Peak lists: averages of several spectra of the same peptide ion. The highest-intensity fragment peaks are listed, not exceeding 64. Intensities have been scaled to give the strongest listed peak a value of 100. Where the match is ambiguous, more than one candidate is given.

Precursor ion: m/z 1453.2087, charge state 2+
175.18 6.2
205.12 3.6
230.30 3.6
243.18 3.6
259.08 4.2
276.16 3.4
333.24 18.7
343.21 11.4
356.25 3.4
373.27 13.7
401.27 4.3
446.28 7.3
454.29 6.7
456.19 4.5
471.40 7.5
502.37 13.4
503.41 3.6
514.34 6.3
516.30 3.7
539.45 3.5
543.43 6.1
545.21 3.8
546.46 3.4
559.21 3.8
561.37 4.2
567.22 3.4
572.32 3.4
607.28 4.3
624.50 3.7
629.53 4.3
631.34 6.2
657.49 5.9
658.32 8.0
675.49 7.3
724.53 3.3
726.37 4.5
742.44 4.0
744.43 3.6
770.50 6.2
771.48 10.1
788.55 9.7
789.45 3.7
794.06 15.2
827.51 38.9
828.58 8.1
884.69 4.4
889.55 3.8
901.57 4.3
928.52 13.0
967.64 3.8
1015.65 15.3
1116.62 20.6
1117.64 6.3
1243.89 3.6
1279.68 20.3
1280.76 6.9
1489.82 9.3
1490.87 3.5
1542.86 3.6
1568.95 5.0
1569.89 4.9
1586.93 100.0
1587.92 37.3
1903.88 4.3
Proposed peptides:
  GFQINDILTDSDPPIYTSTPVEEPTR (confident)
Molecular formula: C128H197N31O46
Explained intensity: 77%
Cleavages seen: 20 of 25
Annotation:
- y1, 175.18
- b2, 205.12
- y2, 276.16
- b3, 333.24
- y3-NH3, 356.25
- y3, 373.27
- b4, 446.28
- y4, 502.37
- y4 M+1, 503.41
- b5-NH3, 543.43
- y5, 631.34
- b6-H2O, 657.49
- b6-NH3, 658.32
- b6, 675.49
- b7-H2O, 770.50
- b7-NH3, 771.48
- b7, 788.55
- b7 M+1, 789.45
- y14^2, 794.06
- y7, 827.51
- y7 M+1, 828.58
- b8, 901.57
- y8, 928.52
- y9, 1015.65
- y10, 1116.62
- b10, 1117.64
- y11, 1279.68
- y11 M+1, 1280.76
- y13, 1489.82
- y13 M+1, 1490.87
- y14-H2O, 1568.95
- y14, 1586.93
- y14 M+1, 1587.92
- y17, 1903.88

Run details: Species sampled: Zea mays. MS2 fragmentation method: HCD. Expect fragment mass errors of up to 0.5 m/z.